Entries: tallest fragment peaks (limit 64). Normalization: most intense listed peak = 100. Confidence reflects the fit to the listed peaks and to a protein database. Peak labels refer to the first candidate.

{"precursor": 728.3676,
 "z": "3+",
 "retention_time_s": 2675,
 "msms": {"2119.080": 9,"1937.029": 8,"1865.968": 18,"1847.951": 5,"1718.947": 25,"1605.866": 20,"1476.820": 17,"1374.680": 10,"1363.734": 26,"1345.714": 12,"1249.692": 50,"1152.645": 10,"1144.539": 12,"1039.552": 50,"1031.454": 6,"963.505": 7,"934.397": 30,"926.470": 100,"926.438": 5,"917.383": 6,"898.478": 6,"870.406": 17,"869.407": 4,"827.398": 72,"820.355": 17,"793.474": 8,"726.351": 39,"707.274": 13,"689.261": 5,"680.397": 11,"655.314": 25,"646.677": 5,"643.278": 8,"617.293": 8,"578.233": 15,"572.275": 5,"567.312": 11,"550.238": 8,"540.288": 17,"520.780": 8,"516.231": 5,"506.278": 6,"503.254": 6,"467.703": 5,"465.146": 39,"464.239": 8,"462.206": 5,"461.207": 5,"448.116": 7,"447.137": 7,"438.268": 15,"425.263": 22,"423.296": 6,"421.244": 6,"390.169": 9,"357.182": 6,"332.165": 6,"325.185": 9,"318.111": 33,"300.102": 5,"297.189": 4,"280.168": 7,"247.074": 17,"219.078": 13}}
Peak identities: y3 = 425.263, y4 = 540.288, y5 = 655.314, y6 = 726.351, y7 = 827.398, y8 = 926.470, y9 = 1039.552, y10 = 1152.645, y11 = 1249.692, y12 = 1363.734, y13 = 1476.820, y14 = 1605.866, y15 = 1718.947, y16 = 1865.968, y17 = 1937.029, b2 = 247.074, b3 = 318.111, b4 = 465.146, b5 = 578.233, b6 = 707.274, b7 = 820.355, b8 = 934.397, b9 = 1031.454, b10 = 1144.539, y12-H2O = 1345.714, y16-H2O = 1847.951, b3-H2O = 300.102, b4-H2O = 447.137, b6-CH4SO = 643.278, b6-H2O = 689.261, b8-CH4SO = 870.406, b8-NH3 = 917.383, a2 = 219.078, a5 = 550.238, int. INP = 325.185, int. AM[Oxidation]L = 332.165, int. M[Oxidation]LE = 390.169, int. PLIV = 423.296, int. INPL = 438.268, int. AM[Oxidation]LE = 461.207, int. M[Oxidation]LEI = 503.254
Top candidate: DMAM[Oxidation]LEINPLIVTADDHLR
Estimated probability: 0.99
Calculated mass: 2182.0762 Da; Share of listed intensity explained: 84%; Cleavages seen: 15 of 18; Protein: Succinate--CoA ligase [ADP-forming] subunit beta (sucC, B8GYZ1); Protein positions: 202-220; Precursor neutral mass: 2182.081 Da; Residues the ladder does not order: D1-M2, H17-R19

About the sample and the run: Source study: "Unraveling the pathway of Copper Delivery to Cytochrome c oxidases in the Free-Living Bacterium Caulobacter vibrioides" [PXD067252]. The sample derives from Caulobacter vibrioides NA1000. Conditions of this sample: strain: NA1000; material: whole cells. The proteins had been digested by trypsin. What were the spectra measured on? timsTOF Pro.